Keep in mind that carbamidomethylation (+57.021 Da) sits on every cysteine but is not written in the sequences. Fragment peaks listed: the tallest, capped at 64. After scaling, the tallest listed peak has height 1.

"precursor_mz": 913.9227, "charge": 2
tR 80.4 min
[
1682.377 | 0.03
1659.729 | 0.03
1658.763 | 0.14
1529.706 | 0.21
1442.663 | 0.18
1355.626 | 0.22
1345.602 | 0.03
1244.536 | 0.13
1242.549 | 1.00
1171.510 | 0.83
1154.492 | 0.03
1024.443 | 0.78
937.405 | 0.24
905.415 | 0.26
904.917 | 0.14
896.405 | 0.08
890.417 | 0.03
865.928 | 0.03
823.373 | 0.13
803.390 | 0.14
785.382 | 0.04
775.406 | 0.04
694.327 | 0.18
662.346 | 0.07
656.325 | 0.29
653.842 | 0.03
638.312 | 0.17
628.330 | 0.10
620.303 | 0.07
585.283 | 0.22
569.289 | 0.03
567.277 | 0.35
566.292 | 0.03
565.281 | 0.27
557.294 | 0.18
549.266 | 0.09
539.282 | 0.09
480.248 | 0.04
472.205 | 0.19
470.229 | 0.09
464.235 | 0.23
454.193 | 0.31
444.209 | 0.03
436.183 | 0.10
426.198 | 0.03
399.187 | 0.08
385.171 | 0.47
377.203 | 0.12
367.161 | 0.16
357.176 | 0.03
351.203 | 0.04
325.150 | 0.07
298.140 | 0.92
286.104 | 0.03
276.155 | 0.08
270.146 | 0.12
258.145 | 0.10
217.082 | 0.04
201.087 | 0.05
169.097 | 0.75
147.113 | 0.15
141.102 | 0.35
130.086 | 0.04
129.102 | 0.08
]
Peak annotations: 147.113 [y1 +K], 276.155 [y2 +E], 377.203 [y3 +T], 464.235 [y4 +S], 565.281 [y5 +T], 694.327 [y6 +E], 823.373 [y7 +E], 937.405 [y8 +N], 1024.443 [y9 +S], 1171.510 [y10 +F], 1242.549 [y11 +A], 1355.626 [y12 +L], 1442.663 [y13 +S], 1529.706 [y14 +S], 169.097 [b2 +PA], 298.140 [b3 +E], 385.171 [b4 +S], 472.205 [b5 +S], 585.283 [b6 +L], 656.325 [b7 +A], 803.390 [b8 +F], 890.417 [b9 +S], 129.102 [y1-H2O], 130.086 [y1-NH3], 258.145 [y2-H2O], 1154.492 [y10-NH3], 367.161 [b4-H2O], 454.193 [b5-H2O], 567.277 [b6-H2O], 638.312 [b7-H2O], 785.382 [b8-H2O], 1244.536 [b12-H2O], 1345.602 [b13-H2O], 141.102 [a2], 270.146 [a3], 357.176 [a4], 444.209 [a5], 557.294 [a6], 628.330 [a7], 904.917 [parent-H2O 2+], 201.087 [int(AE)], 217.082 [int(ES)], 905.415 [parent-H2O 2+ M+1]
Candidates:
  PAESSLAFSNEETSTEK (99%)
Modified residues: none; Protein match: A-kinase anchor protein 13 (AKAP13, Q12802); Organism: Homo sapiens; Observed mass: 1825.831 Da

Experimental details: The sample comes from Homo sapiens. Sample conditions: material: colorectal tissue, microdissected cells (FFPE); clinical group: adenoma. Digestion of the proteins employed trypsin. Fragment ions were generated by HCD.